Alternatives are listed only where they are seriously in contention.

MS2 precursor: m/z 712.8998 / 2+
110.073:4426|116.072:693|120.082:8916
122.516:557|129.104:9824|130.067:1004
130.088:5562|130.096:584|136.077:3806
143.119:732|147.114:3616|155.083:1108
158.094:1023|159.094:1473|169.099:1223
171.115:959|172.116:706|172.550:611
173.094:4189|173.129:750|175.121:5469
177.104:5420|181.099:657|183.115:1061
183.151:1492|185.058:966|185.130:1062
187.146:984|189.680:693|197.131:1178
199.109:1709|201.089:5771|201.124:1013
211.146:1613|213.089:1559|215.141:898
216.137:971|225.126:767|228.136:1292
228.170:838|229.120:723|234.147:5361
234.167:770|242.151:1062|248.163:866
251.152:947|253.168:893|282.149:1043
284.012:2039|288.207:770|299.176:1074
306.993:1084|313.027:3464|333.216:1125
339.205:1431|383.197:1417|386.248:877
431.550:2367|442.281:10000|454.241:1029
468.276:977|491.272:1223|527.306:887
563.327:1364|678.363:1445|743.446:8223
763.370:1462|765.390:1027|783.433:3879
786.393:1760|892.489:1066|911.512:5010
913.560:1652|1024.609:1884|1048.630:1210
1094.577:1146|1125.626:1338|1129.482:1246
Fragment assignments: 147.114 y1 | 234.147 y2 | 333.216 y3 | 911.512 y7 | 563.327 y9^2 | 201.089 b2 | 129.104 y1-H2O | 130.088 y1-NH3 | 216.137 y2-H2O | 282.149 b3-H2O | 383.197 b4-H2O | 173.094 a2 | 136.077 Imm-Y | 159.094 Imm-W
Call: AEVTLKTYWVSK
Confidence: 99%
Other candidates: none close
Mods: none | Formula: C67H105N15O19 | Theoretical neutral mass: 1423.7711 Da | From protein: Phenylalanine--tRNA ligase alpha subunit (FARSA, Q9Y285) | Location: 166-177 | Measured neutral mass: 1423.785 Da

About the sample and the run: Species of origin: Homo sapiens. Fragmentation: HCD.